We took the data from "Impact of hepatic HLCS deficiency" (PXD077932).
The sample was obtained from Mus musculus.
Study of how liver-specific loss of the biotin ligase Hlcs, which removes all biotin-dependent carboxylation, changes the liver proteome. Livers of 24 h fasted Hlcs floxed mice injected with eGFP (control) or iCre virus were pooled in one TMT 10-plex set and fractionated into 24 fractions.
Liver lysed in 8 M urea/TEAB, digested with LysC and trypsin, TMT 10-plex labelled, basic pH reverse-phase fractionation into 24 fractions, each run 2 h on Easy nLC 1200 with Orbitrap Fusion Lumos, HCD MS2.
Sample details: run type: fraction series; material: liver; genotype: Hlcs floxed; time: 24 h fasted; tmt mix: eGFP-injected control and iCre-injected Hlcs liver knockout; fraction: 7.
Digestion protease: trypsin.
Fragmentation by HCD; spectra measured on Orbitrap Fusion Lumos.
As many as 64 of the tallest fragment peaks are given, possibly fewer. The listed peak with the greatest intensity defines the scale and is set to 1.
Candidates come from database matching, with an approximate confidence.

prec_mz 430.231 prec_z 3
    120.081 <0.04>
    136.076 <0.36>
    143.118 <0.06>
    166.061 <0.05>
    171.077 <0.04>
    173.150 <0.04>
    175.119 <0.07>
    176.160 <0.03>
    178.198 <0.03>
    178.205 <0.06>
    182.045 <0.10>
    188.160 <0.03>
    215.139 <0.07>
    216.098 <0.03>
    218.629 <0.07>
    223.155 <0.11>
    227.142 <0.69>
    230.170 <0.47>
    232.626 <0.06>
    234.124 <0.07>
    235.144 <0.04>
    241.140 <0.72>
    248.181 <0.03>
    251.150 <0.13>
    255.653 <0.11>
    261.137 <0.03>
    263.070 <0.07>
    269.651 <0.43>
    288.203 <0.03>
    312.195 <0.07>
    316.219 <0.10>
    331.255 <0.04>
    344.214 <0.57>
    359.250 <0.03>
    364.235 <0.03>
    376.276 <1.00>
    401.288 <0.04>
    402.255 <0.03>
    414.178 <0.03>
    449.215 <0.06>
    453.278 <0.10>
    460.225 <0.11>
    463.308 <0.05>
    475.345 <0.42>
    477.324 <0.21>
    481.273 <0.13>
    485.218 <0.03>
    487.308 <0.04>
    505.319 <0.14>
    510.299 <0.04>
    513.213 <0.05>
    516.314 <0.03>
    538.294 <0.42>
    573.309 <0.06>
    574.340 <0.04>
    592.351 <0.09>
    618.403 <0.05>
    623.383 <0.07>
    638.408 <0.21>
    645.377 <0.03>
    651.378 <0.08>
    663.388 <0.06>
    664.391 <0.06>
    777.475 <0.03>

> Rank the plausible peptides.
- DM(+15.99)IHIADTK(+229.16)	very strong, 98%

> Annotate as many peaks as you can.
230.17: intact tag | 263.07: b2 | 359.25: y1-NH3 | 376.28: y1 | 449.22: b4-CH4SO | 477.32: y2 | 485.22: a4 | 513.21: b4 | 574.34: y3-H2O | 592.35: y3 | 645.38: y4-H2O | 663.39: y4

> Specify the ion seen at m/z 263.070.
The identity of the m/z 263.070 peak is b2: the first 2 residues (DM), charge 1+.

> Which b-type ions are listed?
b2 and b4.

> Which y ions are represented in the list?
y1, y2, y3 and y4.

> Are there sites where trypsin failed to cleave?
None present.